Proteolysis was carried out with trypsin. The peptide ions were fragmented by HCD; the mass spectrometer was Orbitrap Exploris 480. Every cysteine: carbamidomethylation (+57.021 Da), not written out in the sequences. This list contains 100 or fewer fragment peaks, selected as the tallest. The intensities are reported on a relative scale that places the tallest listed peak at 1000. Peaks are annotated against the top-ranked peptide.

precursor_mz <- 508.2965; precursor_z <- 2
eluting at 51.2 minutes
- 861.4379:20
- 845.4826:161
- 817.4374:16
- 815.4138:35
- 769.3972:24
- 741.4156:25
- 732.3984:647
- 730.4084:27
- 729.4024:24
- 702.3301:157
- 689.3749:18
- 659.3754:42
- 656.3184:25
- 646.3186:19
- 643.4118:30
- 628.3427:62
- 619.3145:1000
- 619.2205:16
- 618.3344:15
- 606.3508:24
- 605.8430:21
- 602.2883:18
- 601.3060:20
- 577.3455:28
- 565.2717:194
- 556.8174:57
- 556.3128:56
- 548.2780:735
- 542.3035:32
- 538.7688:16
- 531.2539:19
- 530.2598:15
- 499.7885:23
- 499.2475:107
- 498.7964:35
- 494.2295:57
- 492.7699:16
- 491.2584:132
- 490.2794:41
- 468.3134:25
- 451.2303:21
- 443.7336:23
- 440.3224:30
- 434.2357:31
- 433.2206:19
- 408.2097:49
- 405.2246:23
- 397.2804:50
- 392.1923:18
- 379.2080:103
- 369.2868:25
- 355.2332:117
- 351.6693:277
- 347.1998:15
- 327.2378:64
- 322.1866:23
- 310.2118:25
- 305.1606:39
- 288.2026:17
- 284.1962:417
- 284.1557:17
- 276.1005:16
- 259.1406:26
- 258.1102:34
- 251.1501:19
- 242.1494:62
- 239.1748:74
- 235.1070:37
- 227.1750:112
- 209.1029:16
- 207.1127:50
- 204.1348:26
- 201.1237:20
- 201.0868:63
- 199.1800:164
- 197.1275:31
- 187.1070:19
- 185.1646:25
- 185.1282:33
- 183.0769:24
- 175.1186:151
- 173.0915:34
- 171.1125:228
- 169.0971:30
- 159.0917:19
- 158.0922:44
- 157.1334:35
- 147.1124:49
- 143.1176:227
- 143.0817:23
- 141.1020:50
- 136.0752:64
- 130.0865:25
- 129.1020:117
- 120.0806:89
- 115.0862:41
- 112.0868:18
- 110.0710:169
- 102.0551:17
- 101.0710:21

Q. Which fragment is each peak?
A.
175.12 y1
347.20 y3
434.24 y4
491.26 y5
548.28 y6
619.31 y7
732.40 y8
845.48 y9
171.11 b2
284.20 b3
397.28 b4
468.31 b5
158.09 y1-NH3
259.14 y2-NH3
531.25 y6-NH3
601.31 y7-H2O
602.29 y7-NH3
143.12 a2
369.29 a4
440.32 a5
499.79 precursor-NH3(2+)
157.13 internal LA-CO
173.09 internal AT
185.13 internal LA
199.18 internal II-CO
227.18 internal II
242.15 internal LAG
355.23 internal ILAG
112.09 immonium R-NH3

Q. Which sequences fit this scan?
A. {"GIILAGGSATR": "99%"}

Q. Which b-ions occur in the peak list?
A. b2, b3, b4 and b5.

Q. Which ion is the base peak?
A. The ion y7 gives the peak at m/z 619.3145; it corresponds to the last 7 residues (AGGSATR), charge 1+.

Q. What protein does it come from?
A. Glucose-1-phosphate thymidylyltransferase (BT_2017, Q8A669, Bacteroides thetaiotaomicron), residues 3 to 13 (shared; other genes: 3).